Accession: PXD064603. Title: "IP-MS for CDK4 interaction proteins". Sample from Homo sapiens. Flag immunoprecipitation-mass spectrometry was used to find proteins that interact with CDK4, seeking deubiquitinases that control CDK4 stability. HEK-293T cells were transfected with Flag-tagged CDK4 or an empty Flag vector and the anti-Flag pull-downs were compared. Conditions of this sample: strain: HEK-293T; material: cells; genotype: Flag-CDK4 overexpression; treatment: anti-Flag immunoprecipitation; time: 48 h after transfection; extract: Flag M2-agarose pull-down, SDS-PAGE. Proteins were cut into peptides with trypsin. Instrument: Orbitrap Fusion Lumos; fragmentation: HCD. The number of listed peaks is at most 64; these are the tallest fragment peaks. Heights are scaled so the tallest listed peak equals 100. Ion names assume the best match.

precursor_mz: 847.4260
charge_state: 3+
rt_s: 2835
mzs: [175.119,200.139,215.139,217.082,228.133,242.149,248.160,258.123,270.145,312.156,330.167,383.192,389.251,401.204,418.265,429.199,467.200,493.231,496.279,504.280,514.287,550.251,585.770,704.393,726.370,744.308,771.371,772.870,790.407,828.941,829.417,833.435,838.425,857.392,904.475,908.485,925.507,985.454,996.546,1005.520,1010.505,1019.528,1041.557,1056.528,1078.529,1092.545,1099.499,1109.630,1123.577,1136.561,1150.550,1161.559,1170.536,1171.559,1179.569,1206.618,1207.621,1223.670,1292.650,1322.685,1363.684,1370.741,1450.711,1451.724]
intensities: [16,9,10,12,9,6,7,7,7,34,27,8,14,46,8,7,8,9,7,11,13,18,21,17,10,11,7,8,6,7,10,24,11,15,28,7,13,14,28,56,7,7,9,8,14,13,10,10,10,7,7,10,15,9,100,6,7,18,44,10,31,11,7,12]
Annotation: y2 248.160; y4 418.265; b7^2 429.199; b4 467.200; b8^2 493.231; b9^2 550.251; b10^2 585.770; b6 744.308; b13^2 772.870; y15-H2O^2 833.435; b7 857.392; y8-NH3 908.485; y8 925.507; b8 985.454; y9 996.546; b9 1099.499; y10 1109.630; b10 1170.536; y11 1223.670; y12 1370.741
Likeliest peptide: SNAH(+57.02)YNLQNAFNLAEQHLGLTK
Confidence: 60%
Not ruled out: (+57.02)-SNAHYNLQNAFNLAEQHLGLTK [10%]